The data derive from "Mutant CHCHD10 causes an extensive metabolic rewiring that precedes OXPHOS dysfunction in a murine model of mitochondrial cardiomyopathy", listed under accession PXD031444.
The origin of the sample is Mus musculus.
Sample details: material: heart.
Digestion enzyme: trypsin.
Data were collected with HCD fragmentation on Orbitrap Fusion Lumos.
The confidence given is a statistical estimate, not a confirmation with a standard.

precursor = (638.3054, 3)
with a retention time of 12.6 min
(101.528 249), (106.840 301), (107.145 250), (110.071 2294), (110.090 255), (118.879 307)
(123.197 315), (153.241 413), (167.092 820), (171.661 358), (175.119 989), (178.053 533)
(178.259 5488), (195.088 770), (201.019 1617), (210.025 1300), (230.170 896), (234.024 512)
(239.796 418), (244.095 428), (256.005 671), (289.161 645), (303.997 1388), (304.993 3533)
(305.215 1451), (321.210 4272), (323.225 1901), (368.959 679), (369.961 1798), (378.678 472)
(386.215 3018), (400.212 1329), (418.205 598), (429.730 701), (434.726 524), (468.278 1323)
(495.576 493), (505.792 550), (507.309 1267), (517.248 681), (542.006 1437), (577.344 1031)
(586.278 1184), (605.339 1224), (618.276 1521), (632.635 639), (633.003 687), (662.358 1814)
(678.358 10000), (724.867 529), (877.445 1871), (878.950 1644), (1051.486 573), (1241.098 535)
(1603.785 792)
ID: (+304.21)-YHGHSM(+15.99)SDPGVSYR
Confidence in the match: very strong, 99%
Chemical formula: C76[13C]7H122N22[15N]2O26S
Error: +4.5 ppm
Intensity explained: 34%
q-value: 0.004
Species: Mus musculus
Assignments:
* 175.119 = y1
* 678.358 = y6
* 468.278 = b1
* 605.339 = b2
* 662.358 = b3
* 400.212 = b4++
* 517.248 = b6++
* 618.276 = b8++
* 434.726 = b5-H2O++
* 577.344 = a2
* 110.071 = immonium H
* 305.215 = tag ion